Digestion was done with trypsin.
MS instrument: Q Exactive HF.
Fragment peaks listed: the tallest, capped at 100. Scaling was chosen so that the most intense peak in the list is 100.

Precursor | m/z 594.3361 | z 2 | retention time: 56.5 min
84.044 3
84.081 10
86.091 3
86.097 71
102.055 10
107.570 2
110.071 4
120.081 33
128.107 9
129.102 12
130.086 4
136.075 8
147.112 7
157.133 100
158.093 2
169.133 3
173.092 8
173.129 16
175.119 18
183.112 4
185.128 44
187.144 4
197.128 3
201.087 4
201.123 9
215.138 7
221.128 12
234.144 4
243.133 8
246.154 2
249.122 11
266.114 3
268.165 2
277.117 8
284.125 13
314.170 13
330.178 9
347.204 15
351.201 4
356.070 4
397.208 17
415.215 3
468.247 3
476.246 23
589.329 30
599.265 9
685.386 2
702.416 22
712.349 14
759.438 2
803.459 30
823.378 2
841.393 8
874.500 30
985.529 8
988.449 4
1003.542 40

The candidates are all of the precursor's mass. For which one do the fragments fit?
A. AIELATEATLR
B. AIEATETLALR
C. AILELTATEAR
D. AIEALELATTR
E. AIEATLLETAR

Best fit: E
For the b and y ions, the match counts are 6 for A, 7 for B, 5 for C, 6 for D and 11 for E.

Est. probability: 0.99
Labelled peaks: {"84.04": "imm(E-H2O)", "86.10": "imm(L/I)", "102.06": "imm(E)", "157.13": "a2", "158.09": "y1-NH3", "173.09": "AT internal", "175.12": "y1", "185.13": "b2", "187.14": "TL-CO internal", "197.13": "TL-H2O internal", "201.09": "EA internal", "215.14": "TL internal", "243.13": "IE internal", "246.15": "y2", "314.17": "b3", "330.18": "y3-NH3", "347.20": "y3", "415.22": "IEAT internal", "468.25": "b5-H2O", "476.25": "y4", "589.33": "y5", "685.39": "y6-NH3", "702.42": "y6", "803.46": "y7", "874.50": "y8", "985.53": "y9-H2O", "1003.54": "y9"}